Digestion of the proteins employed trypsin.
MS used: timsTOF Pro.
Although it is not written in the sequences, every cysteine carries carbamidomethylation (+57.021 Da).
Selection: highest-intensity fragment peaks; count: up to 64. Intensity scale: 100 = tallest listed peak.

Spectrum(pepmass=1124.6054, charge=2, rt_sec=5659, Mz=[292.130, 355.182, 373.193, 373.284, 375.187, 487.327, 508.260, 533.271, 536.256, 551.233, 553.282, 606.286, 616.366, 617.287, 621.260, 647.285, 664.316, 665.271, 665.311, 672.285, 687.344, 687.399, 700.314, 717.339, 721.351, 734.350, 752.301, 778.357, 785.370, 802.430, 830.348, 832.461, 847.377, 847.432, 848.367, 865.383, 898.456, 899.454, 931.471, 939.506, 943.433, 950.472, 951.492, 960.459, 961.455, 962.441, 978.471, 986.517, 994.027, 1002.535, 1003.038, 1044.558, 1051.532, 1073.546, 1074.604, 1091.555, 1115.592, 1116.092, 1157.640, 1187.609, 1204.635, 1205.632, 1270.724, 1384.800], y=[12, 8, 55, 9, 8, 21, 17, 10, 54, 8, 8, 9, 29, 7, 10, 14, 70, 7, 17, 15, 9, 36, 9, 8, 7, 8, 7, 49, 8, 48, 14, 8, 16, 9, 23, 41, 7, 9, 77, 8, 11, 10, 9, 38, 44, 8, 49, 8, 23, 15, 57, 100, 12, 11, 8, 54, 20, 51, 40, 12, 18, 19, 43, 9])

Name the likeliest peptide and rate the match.
LMQYQNSILIIEDAENIIK, probability 99%

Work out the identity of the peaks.
1044.558,y(9)
931.471,y(8)
664.316,b(5)
373.193,b(3)
1091.555,b(9)
536.256,b(4)
1116.092,precursor-NH3²⁺
978.471,b(8)
778.357,b(6)
802.430,y(7)
961.455,b(8)-NH3
1270.724,y(11)
865.383,b(7)
1157.640,y(10)
960.459,b(8)-H2O
687.399,y(6)
616.366,y(5)
848.367,b(7)-NH3
994.027,y(17)-NH3²⁺
487.327,y(4)
1115.592,precursor-H2O²⁺
1205.632,b(10) 13C
1204.635,b(10)
508.260,a(4)
847.377,b(7)-H2O
1002.535,y(17)²⁺
647.285,b(5)-NH3
292.130,internal QY
1187.609,b(10)-NH3
1073.546,b(9)-H2O
950.472,a(8)
373.284,y(3)
355.182,b(3)-H2O